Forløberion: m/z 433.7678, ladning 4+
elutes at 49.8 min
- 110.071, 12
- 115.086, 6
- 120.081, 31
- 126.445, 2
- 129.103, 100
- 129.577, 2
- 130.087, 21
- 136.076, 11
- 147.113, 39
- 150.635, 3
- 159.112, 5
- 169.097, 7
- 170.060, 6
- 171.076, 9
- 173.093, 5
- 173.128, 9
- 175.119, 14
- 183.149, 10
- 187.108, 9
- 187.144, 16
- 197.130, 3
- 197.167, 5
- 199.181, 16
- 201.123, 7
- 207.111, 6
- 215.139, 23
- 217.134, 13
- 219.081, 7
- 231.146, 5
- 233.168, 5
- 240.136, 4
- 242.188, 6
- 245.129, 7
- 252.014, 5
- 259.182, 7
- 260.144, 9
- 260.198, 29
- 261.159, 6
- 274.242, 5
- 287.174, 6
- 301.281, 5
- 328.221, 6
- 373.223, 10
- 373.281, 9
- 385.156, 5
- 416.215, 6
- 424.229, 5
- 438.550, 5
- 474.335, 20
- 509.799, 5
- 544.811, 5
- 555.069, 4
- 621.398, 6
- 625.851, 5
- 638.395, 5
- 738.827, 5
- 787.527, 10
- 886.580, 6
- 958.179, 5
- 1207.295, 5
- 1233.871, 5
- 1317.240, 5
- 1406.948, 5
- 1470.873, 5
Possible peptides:
1. VDMKPFKVSLLTIIK [good]
Mass error: +3.0 ppm
Residues whose order the peaks leave open: V1-K7, S9-L11
Explained peaks:
147.11 → y(1)
260.20 → y(2)
373.28 → y(3)
187.14 → y(3)++
474.34 → y(4)
787.53 → y(7)
886.58 → y(8)
129.10 → y(1)-H2O
130.09 → y(1)-NH3
242.19 → y(2)-H2O
621.40 → y(11)-NH3++
187.11 → a(2)
328.22 → internal LLT
373.22 → internal KPF
120.08 → F immonium

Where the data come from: The sample: run type: standard. Fragmented using HCD. Sample: chemically synthesised peptides.